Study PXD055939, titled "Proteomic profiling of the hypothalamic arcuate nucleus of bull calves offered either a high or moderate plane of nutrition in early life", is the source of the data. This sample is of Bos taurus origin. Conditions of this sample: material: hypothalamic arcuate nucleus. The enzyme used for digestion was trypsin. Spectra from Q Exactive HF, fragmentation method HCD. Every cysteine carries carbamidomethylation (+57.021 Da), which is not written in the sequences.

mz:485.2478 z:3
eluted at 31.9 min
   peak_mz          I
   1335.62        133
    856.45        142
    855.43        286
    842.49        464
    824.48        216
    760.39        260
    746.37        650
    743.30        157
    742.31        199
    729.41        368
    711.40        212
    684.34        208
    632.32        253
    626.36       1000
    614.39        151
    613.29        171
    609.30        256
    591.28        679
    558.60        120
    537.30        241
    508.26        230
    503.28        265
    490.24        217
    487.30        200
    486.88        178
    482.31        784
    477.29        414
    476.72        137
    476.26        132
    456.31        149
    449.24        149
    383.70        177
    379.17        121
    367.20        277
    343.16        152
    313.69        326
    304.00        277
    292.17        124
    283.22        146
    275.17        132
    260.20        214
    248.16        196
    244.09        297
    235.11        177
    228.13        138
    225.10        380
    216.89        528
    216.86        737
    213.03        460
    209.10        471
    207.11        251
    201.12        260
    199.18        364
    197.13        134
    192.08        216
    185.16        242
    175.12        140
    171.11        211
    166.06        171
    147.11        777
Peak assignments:
147.11 → y_1
225.10 → b_2
260.20 → y_2
343.16 → internal-VNE
490.24 → b_5-H2O
503.28 → y_4
508.26 → b_5
591.28 → b_6-H2O
609.30 → b_6
632.32 → y_5
746.37 → y_6
Peptide candidates:
#1 SHPSVTVNEDQIK | 0.99
Chemical formula: C61H100N18O23
Monoisotopic mass: 1452.7209 Da
Mass error: +0.5 ppm
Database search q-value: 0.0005
Source protein: A-kinase anchoring protein 9 (AKAP9, A0A3Q1MK49)
Protein positions: 630-642
Species: Bos taurus
Neutral mass: 1452.722 Da
Order not shown by the fragments: S1-H2, P3-V5, D10-Q11